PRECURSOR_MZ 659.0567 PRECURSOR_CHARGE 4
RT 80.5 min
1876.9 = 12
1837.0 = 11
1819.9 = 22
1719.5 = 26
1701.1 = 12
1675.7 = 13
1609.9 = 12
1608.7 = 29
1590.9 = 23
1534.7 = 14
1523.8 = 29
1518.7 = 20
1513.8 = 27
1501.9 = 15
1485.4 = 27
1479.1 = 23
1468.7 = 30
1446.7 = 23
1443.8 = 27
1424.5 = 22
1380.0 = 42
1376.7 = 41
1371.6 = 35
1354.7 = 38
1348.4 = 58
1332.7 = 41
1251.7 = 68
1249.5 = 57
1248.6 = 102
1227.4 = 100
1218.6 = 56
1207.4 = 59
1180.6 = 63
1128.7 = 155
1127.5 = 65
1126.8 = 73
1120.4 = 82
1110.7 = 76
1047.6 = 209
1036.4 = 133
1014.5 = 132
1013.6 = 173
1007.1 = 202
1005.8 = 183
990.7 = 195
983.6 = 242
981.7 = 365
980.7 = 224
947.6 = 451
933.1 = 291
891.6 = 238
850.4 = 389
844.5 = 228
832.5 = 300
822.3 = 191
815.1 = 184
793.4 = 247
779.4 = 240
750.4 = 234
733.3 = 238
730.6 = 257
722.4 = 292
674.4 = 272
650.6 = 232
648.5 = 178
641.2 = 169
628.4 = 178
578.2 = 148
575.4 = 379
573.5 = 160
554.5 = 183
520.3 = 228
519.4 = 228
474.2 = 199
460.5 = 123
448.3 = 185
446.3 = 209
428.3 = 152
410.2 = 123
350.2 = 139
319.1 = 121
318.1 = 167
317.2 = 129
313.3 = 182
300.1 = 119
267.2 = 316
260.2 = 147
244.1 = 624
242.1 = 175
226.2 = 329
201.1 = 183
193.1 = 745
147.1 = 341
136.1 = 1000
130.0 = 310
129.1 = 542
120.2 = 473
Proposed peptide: GYYFHTEN(+0.98)PFKDWPGAFEEGLK - 90%
Modifications: deamidation on N8
Backbone bonds with an ion: 16 of 21
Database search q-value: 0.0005
Protein match: PEX5-related protein (Pex5l, Q8C437)
Taxon: Mus musculus
Assigned peaks: 120.2 imm(F), 129.1 y1-H2O, 136.1 imm(Y), 147.1 y1, 193.1 a2, 242.1 y2-H2O, 260.2 y2, 317.2 y3, 428.3 y4-H2O, 446.3 y4, 474.2 y9++, 575.4 y5, 722.4 y6, 793.4 y7, 832.5 y8-H2O, 850.4 y8, 933.1 y16++, 947.6 y9, 983.6 y17++, 1013.6 b8, 1014.5 b8 isotope, 1207.4 y20++, 1248.6 y11, 1249.5 y11 isotope, 1376.7 y12, 1523.8 y13

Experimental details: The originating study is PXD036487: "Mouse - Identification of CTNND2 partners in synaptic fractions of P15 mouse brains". Sample: Mus musculus. Proteolysis was carried out with trypsin. Measured on Orbitrap Fusion (HCD). The fragment scans are low resolution (about ±0.5 m/z).